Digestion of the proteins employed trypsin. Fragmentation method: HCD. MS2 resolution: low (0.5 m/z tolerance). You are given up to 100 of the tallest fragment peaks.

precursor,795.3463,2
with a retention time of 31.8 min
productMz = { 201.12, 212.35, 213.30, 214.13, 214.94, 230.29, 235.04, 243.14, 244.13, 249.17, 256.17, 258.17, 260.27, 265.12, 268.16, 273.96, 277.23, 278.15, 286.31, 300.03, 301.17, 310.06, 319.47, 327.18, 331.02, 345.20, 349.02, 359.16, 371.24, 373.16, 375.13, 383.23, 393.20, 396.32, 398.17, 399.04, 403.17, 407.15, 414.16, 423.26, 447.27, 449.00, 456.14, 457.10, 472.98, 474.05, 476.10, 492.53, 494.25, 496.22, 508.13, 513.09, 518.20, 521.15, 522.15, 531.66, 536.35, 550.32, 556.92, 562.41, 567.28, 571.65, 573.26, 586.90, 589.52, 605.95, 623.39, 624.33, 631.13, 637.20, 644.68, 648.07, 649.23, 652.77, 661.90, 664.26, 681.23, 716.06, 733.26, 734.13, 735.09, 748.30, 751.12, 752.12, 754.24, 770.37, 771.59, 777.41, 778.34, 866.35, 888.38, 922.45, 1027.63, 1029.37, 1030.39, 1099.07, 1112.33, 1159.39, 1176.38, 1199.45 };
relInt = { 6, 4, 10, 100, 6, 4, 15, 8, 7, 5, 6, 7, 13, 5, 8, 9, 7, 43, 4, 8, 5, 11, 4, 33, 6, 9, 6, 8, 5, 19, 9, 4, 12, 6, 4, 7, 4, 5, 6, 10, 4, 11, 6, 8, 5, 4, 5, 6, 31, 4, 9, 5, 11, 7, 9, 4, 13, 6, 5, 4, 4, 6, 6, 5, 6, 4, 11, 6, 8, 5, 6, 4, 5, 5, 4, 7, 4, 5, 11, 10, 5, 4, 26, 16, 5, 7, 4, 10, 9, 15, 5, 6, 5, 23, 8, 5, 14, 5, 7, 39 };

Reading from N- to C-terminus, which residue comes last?
Lysine, K.

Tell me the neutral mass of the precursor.
1588.678 Da = 2 × (m/z − 1.00728).

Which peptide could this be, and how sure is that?
NVISM(+15.99)YDQETDMK
Est. probability: 0.99
Lower-ranked matches: none

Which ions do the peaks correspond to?
214.13 (b2), 278.15 (y2), 310.06 (b3-17), 327.18 (b3), 375.13 (y3-18), 393.20 (y3), 396.32 (b4-18), 414.16 (b4), 494.25 (y4), 623.39 (y5 or y10-18^2+), 733.26 (y6-18), 866.35 (y7), 1029.37 (y8), 1030.39 (y8 iso1), 1159.39 (y9-17), 1176.38 (y9)

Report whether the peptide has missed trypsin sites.
No missed cleavages.